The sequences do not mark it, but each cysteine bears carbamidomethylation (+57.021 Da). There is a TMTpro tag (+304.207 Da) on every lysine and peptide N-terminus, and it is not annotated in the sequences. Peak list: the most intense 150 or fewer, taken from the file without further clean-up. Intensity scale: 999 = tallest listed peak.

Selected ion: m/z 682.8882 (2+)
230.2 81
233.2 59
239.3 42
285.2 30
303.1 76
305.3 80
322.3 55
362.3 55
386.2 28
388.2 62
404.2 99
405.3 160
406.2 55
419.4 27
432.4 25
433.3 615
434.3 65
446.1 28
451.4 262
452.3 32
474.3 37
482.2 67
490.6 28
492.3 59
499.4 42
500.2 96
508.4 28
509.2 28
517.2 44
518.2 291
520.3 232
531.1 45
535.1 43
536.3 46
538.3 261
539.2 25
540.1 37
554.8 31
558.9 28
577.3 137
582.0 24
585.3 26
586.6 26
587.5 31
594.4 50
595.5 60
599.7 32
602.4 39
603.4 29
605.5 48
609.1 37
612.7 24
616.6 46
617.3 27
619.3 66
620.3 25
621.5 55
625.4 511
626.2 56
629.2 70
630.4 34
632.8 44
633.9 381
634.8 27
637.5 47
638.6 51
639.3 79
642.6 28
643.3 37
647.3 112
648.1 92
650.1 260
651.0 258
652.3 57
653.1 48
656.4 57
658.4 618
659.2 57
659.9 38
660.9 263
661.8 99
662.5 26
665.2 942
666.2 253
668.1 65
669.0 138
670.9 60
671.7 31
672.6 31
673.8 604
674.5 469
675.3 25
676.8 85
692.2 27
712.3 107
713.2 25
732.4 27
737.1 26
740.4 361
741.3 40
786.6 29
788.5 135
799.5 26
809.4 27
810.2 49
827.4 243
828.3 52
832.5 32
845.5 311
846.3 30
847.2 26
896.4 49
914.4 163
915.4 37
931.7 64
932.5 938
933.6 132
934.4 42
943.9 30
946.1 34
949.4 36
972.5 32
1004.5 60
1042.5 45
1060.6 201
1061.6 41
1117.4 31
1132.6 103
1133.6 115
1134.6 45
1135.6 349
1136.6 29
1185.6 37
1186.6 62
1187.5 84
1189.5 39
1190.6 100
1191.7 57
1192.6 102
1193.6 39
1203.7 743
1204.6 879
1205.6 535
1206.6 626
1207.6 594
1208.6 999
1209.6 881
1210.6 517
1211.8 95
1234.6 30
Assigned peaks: y1 +K (451.4), y2 +S (538.3), y3 +S (625.4), y4 +Y (788.5), y5 +G (845.5), y6 +S (932.5), b1 +Q (433.3), b2 +S (520.3), b3 +G (577.3), b4 +Y (740.4), b5 +S (827.4), b6 +S (914.4), b5-18 (809.4), a1 (405.3), a2 (492.3), precursor-18^2 (673.8), y1+i (452.3), y2+i (539.2), y3+i (626.2), b4+i (741.3), b5+i (828.3), y5+i (846.3), b6+i (915.4), y6+i (933.6)
Match: QSGYSSK [secure]
Elemental formula: C47[13C]14H99N11[15N]4O19; Monoisotopic mass: 1363.7593 Da; Mass error: +1.9 ppm; Intensity explained: 26%; Bond coverage: 6 of 6; Species: Rattus norvegicus; Stretches of unproven order: none

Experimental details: Sample species: Rattus norvegicus. The digestion used trypsin. Fragmentation was carried out by CID, with Orbitrap Fusion Lumos as the instrument. The fragment scans are low resolution (about ±0.5 m/z).